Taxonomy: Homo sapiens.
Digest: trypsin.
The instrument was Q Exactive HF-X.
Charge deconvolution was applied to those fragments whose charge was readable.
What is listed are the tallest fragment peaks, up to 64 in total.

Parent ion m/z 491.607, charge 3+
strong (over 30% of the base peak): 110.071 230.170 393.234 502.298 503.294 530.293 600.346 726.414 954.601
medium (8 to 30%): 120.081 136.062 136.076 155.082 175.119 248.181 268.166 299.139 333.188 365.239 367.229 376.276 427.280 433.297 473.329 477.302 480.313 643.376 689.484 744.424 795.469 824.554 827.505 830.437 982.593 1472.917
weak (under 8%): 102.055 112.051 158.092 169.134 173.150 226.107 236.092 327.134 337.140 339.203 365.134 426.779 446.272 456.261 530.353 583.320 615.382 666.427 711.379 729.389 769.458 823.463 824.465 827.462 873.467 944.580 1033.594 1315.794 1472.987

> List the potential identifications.
(+229.16)-YHLTEPGLASR, probability 99%

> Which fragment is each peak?
102.055 is imm E, 110.071 is imm H, 136.076 is imm Y, 155.082 is int PG, 158.092 is y1-NH3+, 175.119 is y1+, 230.170 is cleaved tag, 268.166 is int PGL, 333.188 is y3+, 339.203 is int PGLA, 365.239 is a1+, 393.234 is b1+, 446.272 is y4+, 502.298 is a2+, 503.294 is y5+, 530.293 is b2+, 583.320 is y6-NH3+, 600.346 is y6+, 615.382 is a3+, 643.376 is b3+, 711.379 is y7-H2O+, 726.414 is b4-H2O+, 729.389 is y7+, 744.424 is b4+, 830.437 is y8+, 873.467 is b5+

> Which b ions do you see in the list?
b1, b2, b3, b4 and b5.